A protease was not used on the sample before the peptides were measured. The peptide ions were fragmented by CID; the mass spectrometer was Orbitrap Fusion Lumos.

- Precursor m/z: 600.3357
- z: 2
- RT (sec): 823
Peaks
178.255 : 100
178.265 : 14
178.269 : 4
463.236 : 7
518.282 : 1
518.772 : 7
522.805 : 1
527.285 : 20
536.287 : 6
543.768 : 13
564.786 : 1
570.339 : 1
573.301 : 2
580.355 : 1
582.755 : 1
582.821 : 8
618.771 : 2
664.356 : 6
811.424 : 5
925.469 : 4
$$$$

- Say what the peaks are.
  664.356 = b5, 811.424 = b6 +F, 925.469 = b7 +N, 463.236 = b7^2, 518.282 = b8-H2O^2, 518.772 = b8-NH3^2

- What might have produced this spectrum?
  RIQEHFNKK
How sure: secure, 99%
Other candidates: nothing close

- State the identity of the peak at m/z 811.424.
  Assignment for m/z 811.424: b6, i.e. the first 6 residues (RIQEHF), charge 1+.

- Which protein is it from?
  ATP-dependent RNA helicase DDX19A (DDX19A, Q9NUU7), residues 453 to 461 (other genes whose proteins hold it: 1).

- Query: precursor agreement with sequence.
  Error -0.2 ppm vs. calculated m/z 600.3358.